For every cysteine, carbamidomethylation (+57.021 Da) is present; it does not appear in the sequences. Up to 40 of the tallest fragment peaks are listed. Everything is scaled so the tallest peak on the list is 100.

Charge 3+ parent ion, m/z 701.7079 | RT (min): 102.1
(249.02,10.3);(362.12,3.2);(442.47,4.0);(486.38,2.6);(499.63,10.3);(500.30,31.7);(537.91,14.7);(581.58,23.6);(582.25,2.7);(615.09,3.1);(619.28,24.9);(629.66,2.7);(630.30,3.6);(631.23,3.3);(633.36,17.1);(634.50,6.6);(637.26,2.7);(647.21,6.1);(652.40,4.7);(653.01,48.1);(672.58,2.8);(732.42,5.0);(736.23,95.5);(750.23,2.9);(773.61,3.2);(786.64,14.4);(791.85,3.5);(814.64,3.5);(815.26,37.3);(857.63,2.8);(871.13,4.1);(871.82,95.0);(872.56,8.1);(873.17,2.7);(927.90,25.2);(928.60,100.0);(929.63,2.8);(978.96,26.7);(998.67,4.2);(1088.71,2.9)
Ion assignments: 249.02: y2, 362.12: y3, 442.47: b8 2+, 499.63: b9 2+, 581.58: b16 3+, 619.28: b17 3+, 633.36: y6, 634.50: y6 M+1, 653.01: b18 3+, 732.42: y7, 736.23: b13 2+, 786.64: b14 2+, 815.26: b15 2+, 871.82: b16 2+, 927.90: b17 2+, 978.96: b18 2+, 998.67: b9
Likeliest peptide: DRRPASSIDPYLVTGIITE 99%
Modifications: none; Calculated monoisotopic mass: 2102.1008 Da; Neutral mass: 2102.102 Da; Residues the ladder does not order: D1-I8, P10-L12

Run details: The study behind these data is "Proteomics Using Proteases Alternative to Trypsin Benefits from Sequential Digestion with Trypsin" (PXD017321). Organism(s): Schizosaccharomyces pombe OY26. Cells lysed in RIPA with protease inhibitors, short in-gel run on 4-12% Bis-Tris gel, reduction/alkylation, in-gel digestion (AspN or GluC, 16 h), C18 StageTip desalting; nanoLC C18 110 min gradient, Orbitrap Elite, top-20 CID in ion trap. Sample details: strain: oy26; material: whole cell lysate; extract: in-gel digest with GluC. enzyme=Glu-C. Acquisition: CID on LTQ Orbitrap Elite. Fragment masses are of low resolution, good to about 0.5 m/z.